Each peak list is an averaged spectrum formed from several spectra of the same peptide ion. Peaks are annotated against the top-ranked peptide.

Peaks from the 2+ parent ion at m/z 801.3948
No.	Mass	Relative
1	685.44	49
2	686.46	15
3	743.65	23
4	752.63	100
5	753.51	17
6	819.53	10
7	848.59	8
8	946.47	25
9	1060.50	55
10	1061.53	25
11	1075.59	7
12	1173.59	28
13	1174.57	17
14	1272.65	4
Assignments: 946.47: y8; 1060.50: y9 +N; 1173.59: y10 +I; 1272.65: y11 +V; 819.53: b7; 685.44: y7-H3PO4; 848.59: y8-H3PO4; 1075.59: y10-H3PO4; 752.63: precursor-H3PO4^2+; 686.46: y7-H3PO4 iso1; 1061.53: y9 iso1; 1174.57: y10 iso1
Suggested sequence: LTDVINYGEGS[+79.9663]LLK
Assignment confidence: high, 90%
Bond coverage: 5 of 13
Residues whose order the peaks leave open: L1-D3, G8-K14

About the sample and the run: The sample comes from Plasmodium falciparum. Ion dissociation was performed by CID. MS2 resolution: low (0.5 m/z tolerance).